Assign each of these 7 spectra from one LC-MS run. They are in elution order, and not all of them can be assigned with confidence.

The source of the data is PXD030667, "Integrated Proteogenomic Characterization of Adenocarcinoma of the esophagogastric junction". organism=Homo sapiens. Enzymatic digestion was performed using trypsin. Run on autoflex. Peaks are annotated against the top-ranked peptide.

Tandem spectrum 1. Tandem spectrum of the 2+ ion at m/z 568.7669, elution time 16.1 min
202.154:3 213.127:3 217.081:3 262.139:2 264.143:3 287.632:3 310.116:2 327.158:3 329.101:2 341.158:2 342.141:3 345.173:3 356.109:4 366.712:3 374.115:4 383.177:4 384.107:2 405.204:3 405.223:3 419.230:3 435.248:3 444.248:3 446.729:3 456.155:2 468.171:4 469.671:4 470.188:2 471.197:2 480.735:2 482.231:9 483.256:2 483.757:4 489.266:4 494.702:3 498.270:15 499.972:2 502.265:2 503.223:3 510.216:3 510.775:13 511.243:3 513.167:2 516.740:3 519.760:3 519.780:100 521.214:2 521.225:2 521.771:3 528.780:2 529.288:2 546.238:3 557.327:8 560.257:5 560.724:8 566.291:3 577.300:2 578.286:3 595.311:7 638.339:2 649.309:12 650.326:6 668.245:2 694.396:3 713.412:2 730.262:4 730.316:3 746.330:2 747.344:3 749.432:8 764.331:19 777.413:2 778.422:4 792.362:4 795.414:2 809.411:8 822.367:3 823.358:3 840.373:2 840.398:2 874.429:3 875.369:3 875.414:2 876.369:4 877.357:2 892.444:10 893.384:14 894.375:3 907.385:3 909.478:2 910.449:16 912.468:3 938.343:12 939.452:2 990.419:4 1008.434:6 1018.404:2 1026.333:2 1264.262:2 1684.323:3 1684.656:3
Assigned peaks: y2 = 262.139, y6 = 792.362, y7 = 907.385, y8 = 1008.434, b3 = 345.173, b4 = 482.231, b5 = 595.311, b7 = 875.414, b8 = 990.419, y4-H3PO4 = 444.248, y5-H3PO4 = 557.327, y6-H3PO4 = 694.396, y7-H3PO4 = 809.411, y7-H3PO4++ = 405.204, y8-H3PO4 = 910.449, b2-NH3 = 213.127, b3-H2O = 327.158, b5-H2O = 577.300, b5-NH3 = 578.286, b7-H3PO4 = 777.413, b8-H3PO4 = 892.444, b8-H3PO4++ = 446.729, a2 = 202.154, precursor-H3PO4++ = 519.780, precursor-NH3++ = 560.257, internal TD = 217.081
Matches:
1) KTDHLS[+79.9663]LDK [99%]
Mods: phosphorylation on S6; Calculated mass: 1135.5275 Da; Backbone bonds with an ion: 7 of 8; From protein: Arf-GAP with SH3 domain, ANK repeat and PH domain-containing protein 1 (ASAP1, Q9ULH1); Protein's organism: Homo sapiens; Observed mass: 1135.519 Da

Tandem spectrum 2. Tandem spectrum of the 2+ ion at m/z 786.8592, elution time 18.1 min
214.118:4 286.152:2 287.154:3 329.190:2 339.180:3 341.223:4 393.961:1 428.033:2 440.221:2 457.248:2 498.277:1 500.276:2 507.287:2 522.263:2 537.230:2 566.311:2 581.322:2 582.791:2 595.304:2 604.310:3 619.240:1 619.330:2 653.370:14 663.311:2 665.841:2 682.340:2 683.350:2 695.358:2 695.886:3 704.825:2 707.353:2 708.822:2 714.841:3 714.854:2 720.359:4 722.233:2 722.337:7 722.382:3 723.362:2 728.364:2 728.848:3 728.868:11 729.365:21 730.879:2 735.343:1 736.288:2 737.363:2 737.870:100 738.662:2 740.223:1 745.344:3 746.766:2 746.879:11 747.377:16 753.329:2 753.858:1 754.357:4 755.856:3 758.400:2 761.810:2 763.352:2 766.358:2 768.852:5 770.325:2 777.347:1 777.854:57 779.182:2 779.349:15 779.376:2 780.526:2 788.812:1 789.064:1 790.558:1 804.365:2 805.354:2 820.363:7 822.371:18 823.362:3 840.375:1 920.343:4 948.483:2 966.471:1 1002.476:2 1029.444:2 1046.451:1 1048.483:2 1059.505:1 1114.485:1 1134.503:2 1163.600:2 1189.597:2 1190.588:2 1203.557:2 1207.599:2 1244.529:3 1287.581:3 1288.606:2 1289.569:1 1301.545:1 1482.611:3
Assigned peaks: y3 = 329.190, y4 = 457.248, y6 = 653.370, y7 = 820.363, y9 = 1046.451, y12 = 1287.581, y13++ = 722.337, b2 = 286.152, b8 = 920.343, b11 = 1244.529, b12 = 1301.545, y4-NH3 = 440.221, y7-H3PO4 = 722.382, y9-H3PO4 = 948.483, y9-NH3 = 1029.444, y12-H3PO4 = 1189.597, y12-H3PO4++ = 595.304, b7-H2O = 735.343, b8-H3PO4 = 822.371, b12-H3PO4 = 1203.557, precursor-H3PO4++ = 737.870, precursor-H2O++ = 777.854
Matches:
1) ERPSGPES[+79.9663]PVQGPR [99%]
Mods: phosphorylation on S8; Calculated mass: 1571.7093 Da; Backbone bonds with an ion: 8 of 13; From protein: Histone-lysine N-methyltransferase 2B (KMT2B, Q9UMN6); Protein's organism: Homo sapiens; Observed mass: 1571.704 Da

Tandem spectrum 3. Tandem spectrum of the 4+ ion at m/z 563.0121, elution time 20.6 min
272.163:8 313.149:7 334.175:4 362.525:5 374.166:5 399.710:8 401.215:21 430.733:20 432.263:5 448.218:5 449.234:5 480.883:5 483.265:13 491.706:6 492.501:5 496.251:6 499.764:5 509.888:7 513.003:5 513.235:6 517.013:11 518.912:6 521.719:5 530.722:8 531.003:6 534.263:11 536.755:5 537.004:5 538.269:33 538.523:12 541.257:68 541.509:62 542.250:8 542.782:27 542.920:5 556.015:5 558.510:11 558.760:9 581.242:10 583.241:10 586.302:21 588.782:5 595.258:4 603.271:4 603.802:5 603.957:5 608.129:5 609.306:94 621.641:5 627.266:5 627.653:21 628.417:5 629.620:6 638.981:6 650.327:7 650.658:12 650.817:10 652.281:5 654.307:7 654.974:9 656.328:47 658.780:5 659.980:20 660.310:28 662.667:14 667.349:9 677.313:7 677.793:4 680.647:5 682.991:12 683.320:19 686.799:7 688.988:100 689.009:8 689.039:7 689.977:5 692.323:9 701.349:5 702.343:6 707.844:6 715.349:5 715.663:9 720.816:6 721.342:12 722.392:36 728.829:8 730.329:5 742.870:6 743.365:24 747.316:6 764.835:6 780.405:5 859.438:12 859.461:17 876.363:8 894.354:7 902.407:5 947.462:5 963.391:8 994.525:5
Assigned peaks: y3 = 401.215, y4 = 538.269, y5 = 609.306, y6 = 722.392, y7 = 859.461, y9++ = 542.782, y10++ = 586.302, y11++ = 650.817, y13++ = 742.870, b11++ = 583.241, b14+++ = 509.888, b19+++ = 692.323, b7-H3PO4 = 667.349, b7-H2O = 747.316, b7-H3PO4++ = 334.175, b7-H2O++ = 374.166, b10-H2O++ = 530.722, b11-H3PO4++ = 534.263, b13-H2O++ = 686.799, b14-H3PO4++ = 715.349, precursor-H3PO4++++ = 538.523, precursor-H2O++++ = 558.510, precursor-NH3++++ = 558.760, internal SPQ = 313.149
Matches:
1) S[+79.9663]PSGLRSPSESPQHIAHPER [60%]
2) SPSGLRS[+79.9663]PSESPQHIAHPER [20%]
3) SPS[+79.9663]GLRSPSESPQHIAHPER [15%]
Too few site-determining ions to place the modification firmly.
From protein: Zinc finger FYVE domain-containing protein 26 (ZFYVE26, Q68DK2); Protein's organism: Homo sapiens; Observed mass: 2248.019 Da

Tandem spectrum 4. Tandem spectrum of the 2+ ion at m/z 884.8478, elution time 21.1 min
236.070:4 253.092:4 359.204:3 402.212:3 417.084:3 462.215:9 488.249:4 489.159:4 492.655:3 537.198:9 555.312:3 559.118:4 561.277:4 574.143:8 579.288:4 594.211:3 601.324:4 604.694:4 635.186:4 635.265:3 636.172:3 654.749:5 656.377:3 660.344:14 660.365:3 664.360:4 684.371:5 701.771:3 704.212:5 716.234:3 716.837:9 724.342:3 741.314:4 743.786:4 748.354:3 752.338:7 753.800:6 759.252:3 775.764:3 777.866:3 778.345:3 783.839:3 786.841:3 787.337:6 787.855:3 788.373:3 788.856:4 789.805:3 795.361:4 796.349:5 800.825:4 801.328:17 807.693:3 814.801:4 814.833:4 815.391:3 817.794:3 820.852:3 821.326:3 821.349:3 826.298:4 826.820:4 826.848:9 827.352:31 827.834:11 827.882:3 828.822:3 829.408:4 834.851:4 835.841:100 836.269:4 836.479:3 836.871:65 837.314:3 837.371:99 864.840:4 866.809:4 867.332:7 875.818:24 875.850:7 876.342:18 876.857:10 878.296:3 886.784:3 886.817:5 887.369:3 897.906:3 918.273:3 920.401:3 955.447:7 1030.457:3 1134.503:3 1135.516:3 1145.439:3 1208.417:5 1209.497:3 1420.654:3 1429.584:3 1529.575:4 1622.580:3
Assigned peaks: y4 = 462.215, y6 = 660.365, y10 = 1134.503, y12 = 1429.584, y14++ = 827.352, b2 = 253.092, b5 = 635.186, b10 = 1208.417, b14 = 1622.580, y9-NH3 = 1030.457, y14-H3PO4++ = 778.345, b5-H3PO4 = 537.198, b6-H2O = 704.212, b11-H3PO4 = 1209.497, precursor-H2O++ = 875.850, precursor-NH3++ = 876.342, y10 isotope = 1135.516
Matches:
1) DHSS[+79.9663]QSEEEVVEGEK [60%]
2) DHS[+79.9663]SQSEEEVVEGEK [35%]
Too few site-determining ions to place the modification firmly.
From protein: BCL2/adenovirus E1B 19 kDa protein-interacting protein 3-like (BNIP3L, O60238); Protein's organism: Homo sapiens; Observed mass: 1767.681 Da

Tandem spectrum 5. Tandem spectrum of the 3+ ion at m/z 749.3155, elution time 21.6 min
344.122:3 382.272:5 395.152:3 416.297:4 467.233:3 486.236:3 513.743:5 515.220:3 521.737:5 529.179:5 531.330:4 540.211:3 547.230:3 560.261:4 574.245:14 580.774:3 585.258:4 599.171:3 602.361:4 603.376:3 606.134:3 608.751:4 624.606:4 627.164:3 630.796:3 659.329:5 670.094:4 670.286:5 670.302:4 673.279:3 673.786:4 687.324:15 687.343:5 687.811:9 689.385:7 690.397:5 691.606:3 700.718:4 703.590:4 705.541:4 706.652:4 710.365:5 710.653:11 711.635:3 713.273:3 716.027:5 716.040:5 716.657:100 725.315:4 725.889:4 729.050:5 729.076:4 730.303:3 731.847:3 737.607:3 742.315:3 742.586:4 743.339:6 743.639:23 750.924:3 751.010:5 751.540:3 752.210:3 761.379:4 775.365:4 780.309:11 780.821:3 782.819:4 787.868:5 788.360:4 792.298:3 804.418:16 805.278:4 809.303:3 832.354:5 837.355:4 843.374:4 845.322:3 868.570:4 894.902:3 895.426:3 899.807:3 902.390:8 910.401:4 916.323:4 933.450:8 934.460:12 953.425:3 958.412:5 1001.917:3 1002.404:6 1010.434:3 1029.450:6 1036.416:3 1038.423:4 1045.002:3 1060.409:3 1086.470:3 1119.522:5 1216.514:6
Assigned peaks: y3 = 416.297, y4 = 531.330, y5 = 602.361, y6 = 689.385, y7 = 804.418, y8 = 933.450, y8++ = 467.233, y10 = 1119.522, y10++ = 560.261, y14++ = 780.309, y17++ = 958.412, y18++ = 1001.917, b5 = 574.245, b6 = 687.324, b19++ = 1036.416, y12-H2O++ = 670.286, y13-H3PO4++ = 687.811, y15-H3PO4++ = 787.868, y19-H3PO4++ = 1010.434, b6-NH3 = 670.302, b10-H3PO4 = 1029.450, b10-H3PO4++ = 515.220, b11-H3PO4 = 1086.470, b14-H3PO4++ = 730.303, a6 = 659.329, precursor-H3PO4+++ = 716.657, precursor-NH3+++ = 743.639
Matches:
1) KDSNELSDS[+79.9663]AGEEDSADLKR [60%]
2) KDSNELS[+79.9663]DSAGEEDSADLKR [40%]
Too few site-determining ions to place the modification firmly.
From protein: ATPase MORC2 (MORC2, Q9Y6X9); Protein's organism: Homo sapiens; Observed mass: 2244.925 Da

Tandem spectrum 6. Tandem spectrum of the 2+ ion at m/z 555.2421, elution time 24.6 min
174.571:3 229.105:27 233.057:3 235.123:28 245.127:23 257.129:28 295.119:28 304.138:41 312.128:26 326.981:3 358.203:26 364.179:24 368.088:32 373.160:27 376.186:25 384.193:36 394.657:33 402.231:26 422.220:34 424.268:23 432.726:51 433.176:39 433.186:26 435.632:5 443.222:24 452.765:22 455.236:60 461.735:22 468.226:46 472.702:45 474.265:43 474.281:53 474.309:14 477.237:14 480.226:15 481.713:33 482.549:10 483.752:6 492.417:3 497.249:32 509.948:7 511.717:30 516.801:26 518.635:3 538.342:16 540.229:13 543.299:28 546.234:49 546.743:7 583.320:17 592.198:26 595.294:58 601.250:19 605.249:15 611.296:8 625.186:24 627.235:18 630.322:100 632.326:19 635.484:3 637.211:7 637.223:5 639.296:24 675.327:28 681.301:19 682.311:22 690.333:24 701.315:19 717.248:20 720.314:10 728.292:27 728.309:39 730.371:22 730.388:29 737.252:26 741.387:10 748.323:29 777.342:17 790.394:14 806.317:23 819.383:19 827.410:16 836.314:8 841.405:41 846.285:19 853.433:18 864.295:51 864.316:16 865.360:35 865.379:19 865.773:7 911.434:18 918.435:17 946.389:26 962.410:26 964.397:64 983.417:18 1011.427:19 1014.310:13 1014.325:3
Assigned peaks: y4 = 474.281, y6 = 728.309, y7 = 865.360, y7++ = 433.186, y8 = 962.410, y8++ = 481.713, b2 = 245.127, b7 = 864.316, y5-H3PO4 = 543.299, y6-H3PO4 = 630.322, y7-H3PO4++ = 384.193, y8-H3PO4++ = 432.726, y8-H2O++ = 472.702, b3-H2O = 364.179, b7-H2O = 846.285, a7 = 836.314, precursor-H2O++ = 546.234, precursor-NH3++ = 546.743, internal PHSS[+79.9663]PM = 717.248
Matches:
1) FPHSS[+79.9663]PMVK [70%]
2) FPHS[+79.9663]SPMVK [30%]
Too few site-determining ions to place the modification firmly.
From protein: Diacylglycerol kinase beta (DGKB, Q9Y6T7); Protein's organism: Homo sapiens; Observed mass: 1108.470 Da

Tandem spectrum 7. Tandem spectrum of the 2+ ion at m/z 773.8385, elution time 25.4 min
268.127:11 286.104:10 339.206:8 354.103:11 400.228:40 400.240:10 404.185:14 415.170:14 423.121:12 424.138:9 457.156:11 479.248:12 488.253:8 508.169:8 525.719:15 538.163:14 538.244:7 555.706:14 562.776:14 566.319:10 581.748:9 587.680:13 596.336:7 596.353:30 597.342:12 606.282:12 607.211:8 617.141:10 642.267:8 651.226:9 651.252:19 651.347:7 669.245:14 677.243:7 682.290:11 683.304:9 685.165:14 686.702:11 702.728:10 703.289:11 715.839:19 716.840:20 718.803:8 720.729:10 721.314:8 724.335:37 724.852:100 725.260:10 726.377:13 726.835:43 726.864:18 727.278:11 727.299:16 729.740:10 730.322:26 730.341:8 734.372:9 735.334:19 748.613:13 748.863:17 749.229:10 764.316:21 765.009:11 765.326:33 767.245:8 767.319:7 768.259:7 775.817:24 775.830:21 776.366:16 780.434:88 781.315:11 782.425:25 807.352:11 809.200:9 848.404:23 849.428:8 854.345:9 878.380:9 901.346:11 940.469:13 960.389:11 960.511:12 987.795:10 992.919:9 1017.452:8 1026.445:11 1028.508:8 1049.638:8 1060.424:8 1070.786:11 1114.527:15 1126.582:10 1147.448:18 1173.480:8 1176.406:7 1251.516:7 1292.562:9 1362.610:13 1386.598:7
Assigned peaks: y3 = 400.228, y5 = 596.353, y7 = 780.434, y8 = 940.469, y10++ = 562.776, y12 = 1362.610, y13++ = 730.322, b4 = 423.121, b6 = 607.211, b7 = 767.245, b11 = 1147.448, y13-H2O++ = 721.314, b7-H2O = 749.229, precursor-H3PO4++ = 724.852, precursor-NH3++ = 765.326
Matches:
1) SPAS[+79.9663]PSC[+57.0215]PSPVPQR [90%]
2) S[+79.9663]PASPSC[+57.0215]PSPVPQR [10%]
Too few site-determining ions to place the modification firmly.
Mods: phosphorylation on S4 and carbamidomethylation on C7; Calculated mass: 1545.6647 Da; Backbone bonds with an ion: 7 of 13; From protein: TANK-binding kinase 1-binding protein 1 (TBKBP1, A7MCY6); Protein's organism: Homo sapiens; Observed mass: 1545.662 Da